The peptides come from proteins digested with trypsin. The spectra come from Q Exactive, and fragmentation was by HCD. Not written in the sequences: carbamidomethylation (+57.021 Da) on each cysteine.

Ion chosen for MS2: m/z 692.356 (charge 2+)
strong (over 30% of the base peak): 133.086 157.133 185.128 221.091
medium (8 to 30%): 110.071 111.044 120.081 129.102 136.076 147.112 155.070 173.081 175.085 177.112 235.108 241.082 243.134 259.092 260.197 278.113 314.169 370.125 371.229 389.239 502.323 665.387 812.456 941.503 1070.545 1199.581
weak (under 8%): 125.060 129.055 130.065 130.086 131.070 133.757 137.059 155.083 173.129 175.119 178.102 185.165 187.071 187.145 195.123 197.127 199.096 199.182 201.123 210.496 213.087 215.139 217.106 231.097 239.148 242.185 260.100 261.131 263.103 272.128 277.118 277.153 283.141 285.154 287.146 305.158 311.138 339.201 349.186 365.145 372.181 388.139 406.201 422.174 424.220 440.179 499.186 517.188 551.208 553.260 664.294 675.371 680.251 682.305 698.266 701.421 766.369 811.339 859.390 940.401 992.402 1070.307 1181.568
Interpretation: ALEEEFYLELK 99%
PTMs: none
Molecular formula: C65H98N12O21
Calculated mass: 1382.6969 Da
Matched intensity: 50%
Bond coverage: 9 of 10
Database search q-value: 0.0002
Observed mass: 1382.697 Da
Order not shown by the fragments: A1-L2
Ions assigned:
mz,ion
120.081,imm F
129.102,y1-H2O
130.086,y1-NH3
136.076,imm Y
147.112,y1
157.133,a2
185.128,b2
215.139,int. LE-CO
231.097,int. EE-CO
241.082,int. EE-H2O
242.185,y2-H2O
243.134,int. LE
259.092,int. EE
260.197,y2
277.118,int. EF
277.153,int. YL
311.138,int. FY
314.169,b3
371.229,y3-H2O
389.239,y3
422.174,int. EFY-H2O
424.220,int. FYL
440.179,int. EFY
502.323,y4
665.387,y5
812.456,y6
941.503,y7
1070.545,y8
1181.568,y9-H2O
1199.581,y9